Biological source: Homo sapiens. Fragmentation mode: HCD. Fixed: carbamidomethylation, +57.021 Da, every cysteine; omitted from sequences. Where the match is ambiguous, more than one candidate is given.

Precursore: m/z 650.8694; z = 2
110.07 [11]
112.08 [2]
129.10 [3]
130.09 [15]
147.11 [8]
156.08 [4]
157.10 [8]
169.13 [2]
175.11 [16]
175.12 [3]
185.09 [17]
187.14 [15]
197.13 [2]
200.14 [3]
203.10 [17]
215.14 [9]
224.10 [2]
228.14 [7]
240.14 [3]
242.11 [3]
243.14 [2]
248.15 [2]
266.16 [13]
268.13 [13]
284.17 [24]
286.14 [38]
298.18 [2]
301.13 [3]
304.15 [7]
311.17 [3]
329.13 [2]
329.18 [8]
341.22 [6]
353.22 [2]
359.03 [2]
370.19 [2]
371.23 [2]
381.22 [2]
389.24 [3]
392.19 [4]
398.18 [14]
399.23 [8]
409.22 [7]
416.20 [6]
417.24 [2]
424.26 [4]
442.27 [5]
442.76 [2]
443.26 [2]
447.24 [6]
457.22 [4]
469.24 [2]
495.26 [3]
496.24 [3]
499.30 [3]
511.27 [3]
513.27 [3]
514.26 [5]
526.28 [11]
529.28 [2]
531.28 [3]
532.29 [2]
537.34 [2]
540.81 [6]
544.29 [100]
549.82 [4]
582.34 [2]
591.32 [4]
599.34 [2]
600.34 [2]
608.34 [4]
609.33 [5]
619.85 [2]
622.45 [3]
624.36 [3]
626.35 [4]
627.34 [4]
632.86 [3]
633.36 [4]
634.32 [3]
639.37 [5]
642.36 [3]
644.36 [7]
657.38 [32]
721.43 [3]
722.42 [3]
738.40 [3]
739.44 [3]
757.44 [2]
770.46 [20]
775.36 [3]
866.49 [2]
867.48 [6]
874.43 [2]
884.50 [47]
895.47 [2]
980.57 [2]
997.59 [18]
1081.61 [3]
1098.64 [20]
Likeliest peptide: TTTLNLLPYHK (0.99)
Modified residues: none | Matched intensity: 79% | Cleavages seen: 10 of 10 | From protein: Nardilysin (NRDC, O43847) | Location: 1138-1148 | Organism: Homo sapiens | Measured neutral mass: 1299.724 Da
Annotation: [(147.11, "y1"), (284.17, "y2"), (447.24, "y3"), (544.29, "y4"), (657.38, "y5"), (770.46, "y6"), (884.50, "y7"), (442.76, "y7(2+)"), (997.59, "y8"), (499.30, "y8(2+)"), (1098.64, "y9"), (549.82, "y9(2+)"), (600.34, "y10(2+)"), (203.10, "b2"), (304.15, "b3"), (417.24, "b4"), (531.28, "b5"), (644.36, "b6"), (129.10, "y1-18"), (130.09, "y1-17"), (266.16, "y2-18"), (526.28, "y4-18"), (867.48, "y7-17"), (980.57, "y8-17"), (1081.61, "y9-17"), (540.81, "y9-18(2+)"), (185.09, "b2-18"), (286.14, "b3-18"), (399.23, "b4-18"), (513.27, "b5-18"), (514.26, "b5-17"), (626.35, "b6-18"), (627.34, "b6-17"), (739.44, "b7-18"), (175.11, "a2"), (389.24, "a4"), (642.36, "precursor-17(2+)"), (187.14, "int(TL-28)"), (197.13, "int(TL-18)"), (200.14, "int(LN-28)"), (215.14, "int(TL)"), (228.14, "int(LN)"), (301.13, "int(YH)"), (311.17, "int(TLN-18)"), (329.18, "int(TLN)"), (341.22, "int(LNL)"), (398.18, "int(PYH)"), (442.27, "int(TLNL)"), (511.27, "int(LPYH)"), (110.07, "immonium H")]